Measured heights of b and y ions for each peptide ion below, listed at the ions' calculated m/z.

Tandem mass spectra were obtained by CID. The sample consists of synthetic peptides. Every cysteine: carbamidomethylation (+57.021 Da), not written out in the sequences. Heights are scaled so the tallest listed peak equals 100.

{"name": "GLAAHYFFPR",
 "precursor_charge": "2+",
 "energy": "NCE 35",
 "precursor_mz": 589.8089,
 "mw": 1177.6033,
 "mzs": [171.1128, 175.1190, 225.6266, 242.1499, 272.1717, 307.1583, 313.1870, 365.1896, 419.2401, 433.7190, 450.2459, 454.2267, 469.2376, 502.7531, 504.7561, 561.2982, 566.3085, 613.3093, 729.3719, 760.3777, 866.4308, 907.4461, 937.4679, 1004.4988, 1008.5050, 1121.5891],
 "intensities": [2, 1, 1, 11, 11, 1, 4, 1, 21, 67, 27, 1, 23, 1, 60, 6, 52, 21, 100, 16, 63, 17, 16, 2, 12, 1],
 "annotation": ["b2", "y1", "b5++", "b3", "y2", "b6++", "b4", "y5++", "y3", "y6++", "b5", "b8++", "y7++", "b9++", "y8++", "y9++", "y4", "b6", "y5", "b7", "y6", "b8", "y7", "b9", "y8", "y9"]}

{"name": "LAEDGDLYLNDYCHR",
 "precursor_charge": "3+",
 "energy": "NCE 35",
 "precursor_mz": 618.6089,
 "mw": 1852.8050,
 "mzs": [185.1284, 312.1779, 314.1711, 318.1396, 375.6530, 429.1980, 432.6745, 472.2085, 486.2195, 489.2165, 570.7482, 601.2464, 627.2902, 635.2719, 684.8037, 713.3145, 714.3304, 750.2988, 770.8279, 835.3492, 840.3539, 864.3417, 870.8677, 877.3938, 977.4258, 990.4778, 1104.5208, 1140.4891, 1219.5477, 1253.5731, 1382.6111],
 "intensities": [3, 1, 1, 1, 1, 1, 1, 1, 1, 2, 3, 1, 1, 1, 1, 7, 1, 1, 18, 100, 1, 1, 27, 1, 1, 1, 1, 1, 1, 1, 1],
 "annotation": ["b2", "y2", "b3", "y4++", "y5++", "b4", "y6++", "y3", "b5", "y7++", "y8++", "b6", "y9++", "y4", "y10++", "y11++", "b7", "y5", "y12++", "y13++", "b14++", "y6", "y14++", "b8", "y7", "b9", "b10", "y8", "b11", "y9", "b12"]}

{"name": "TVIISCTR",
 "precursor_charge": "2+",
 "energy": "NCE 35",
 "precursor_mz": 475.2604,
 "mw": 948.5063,
 "mzs": [175.1190, 201.1234, 262.1183, 276.1666, 314.2074, 318.6603, 375.2024, 424.7366, 427.2915, 436.1973, 514.3235, 523.2293, 636.3134, 674.3542, 749.3975, 775.4019, 848.4658],
 "intensities": [1, 35, 1, 2, 20, 1, 25, 1, 16, 8, 5, 31, 37, 1, 100, 1, 1],
 "annotation": ["y1", "b2", "y4++", "y2", "b3", "y5++", "y6++", "y7++", "b4", "y3", "b5", "y4", "y5", "b6", "y6", "b7", "y7"]}

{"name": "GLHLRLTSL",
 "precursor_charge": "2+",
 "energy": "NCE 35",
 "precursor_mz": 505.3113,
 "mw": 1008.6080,
 "mzs": [171.1128, 211.1315, 219.1339, 289.1821, 308.1717, 320.1816, 345.7241, 396.2480, 420.2585, 421.2558, 433.2657, 439.7640, 476.8005, 577.3569, 589.3668, 690.4410, 702.4509, 791.4886, 839.5098, 878.5207],
 "intensities": [1, 1, 9, 2, 16, 3, 3, 32, 100, 37, 2, 35, 1, 7, 17, 9, 31, 16, 7, 2],
 "annotation": ["b2", "b4++", "y2", "b5++", "b3", "y3", "b6++", "b7++", "y7++", "b4", "y4", "b8++", "y8++", "b5", "y5", "b6", "y6", "b7", "y7", "b8"]}

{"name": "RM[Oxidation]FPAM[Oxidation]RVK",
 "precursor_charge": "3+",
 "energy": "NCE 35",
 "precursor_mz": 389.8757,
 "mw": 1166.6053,
 "mzs": [147.1128, 152.5755, 226.1097, 246.1812, 274.6361, 275.1625, 304.1438, 310.1547, 310.6811, 383.6724, 402.2823, 432.7416, 451.2122, 461.7229, 506.2593, 511.2571, 548.2650, 549.3177, 619.3021, 620.3549, 717.4076, 766.3375, 864.4760, 1011.5114],
 "intensities": [10, 1, 8, 3, 20, 13, 16, 6, 7, 12, 12, 6, 100, 39, 1, 39, 1, 48, 7, 19, 5, 1, 1, 1],
 "annotation": ["y1", "b2++", "b3++", "y2", "b4++", "y4++", "b2", "b5++", "y5++", "b6++", "y3", "y7++", "b3", "b7++", "y8++", "b8++", "b4", "y4", "b5", "y5", "y6", "b6", "y7", "y8"]}

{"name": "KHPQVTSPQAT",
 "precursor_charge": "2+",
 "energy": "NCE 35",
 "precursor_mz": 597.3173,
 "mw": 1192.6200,
 "mzs": [191.1026, 266.1612, 319.1612, 346.1979, 363.2139, 389.7140, 416.2140, 438.2403, 491.2725, 502.2696, 503.2460, 533.2698, 537.7881, 590.3409, 604.2937, 691.3886, 703.3621, 778.4206, 831.4207, 875.4734, 928.4734, 1003.5320, 1065.5323, 1074.5691],
 "intensities": [1, 12, 1, 1, 1, 1, 22, 1, 8, 38, 13, 1, 100, 16, 1, 17, 5, 27, 3, 2, 43, 8, 1, 1],
 "annotation": ["y2", "b2", "y3", "b6++", "b3", "b7++", "y4", "b8++", "b4", "b9++", "y5", "y10++", "b10++", "b5", "y6", "b6", "y7", "b7", "y8", "b8", "y9", "b9", "y10", "b10"]}

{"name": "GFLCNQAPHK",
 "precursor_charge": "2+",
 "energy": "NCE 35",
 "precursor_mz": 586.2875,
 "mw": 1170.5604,
 "mzs": [205.0972, 284.1717, 318.1812, 347.6852, 381.2245, 427.7005, 452.2616, 478.2119, 484.2426, 557.7767, 580.3202, 592.2548, 694.3631, 720.3134, 791.3505, 854.3937, 888.4033, 967.4778, 1025.4622],
 "intensities": [10, 9, 15, 2, 84, 36, 45, 9, 100, 21, 13, 1, 50, 11, 30, 57, 2, 15, 30],
 "annotation": ["b2", "y2", "b3", "y6++", "y3", "y7++", "y4", "b4", "y8++", "y9++", "y5", "b5", "y6", "b6", "b7", "y7", "b8", "y8", "b9"]}

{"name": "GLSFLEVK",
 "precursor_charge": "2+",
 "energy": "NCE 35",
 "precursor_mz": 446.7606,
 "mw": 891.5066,
 "mzs": [147.1128, 171.1128, 244.6576, 246.1812, 258.1448, 318.1918, 361.7078, 375.2238, 405.2133, 418.2498, 488.3079, 518.2973, 635.3763, 647.3399, 722.4083, 746.4083],
 "intensities": [2, 20, 1, 7, 6, 1, 7, 5, 2, 1, 10, 5, 14, 5, 100, 7],
 "annotation": ["y1", "b2", "y4++", "y2", "b3", "y5++", "y6++", "y3", "b4", "y7++", "y4", "b5", "y5", "b6", "y6", "b7"]}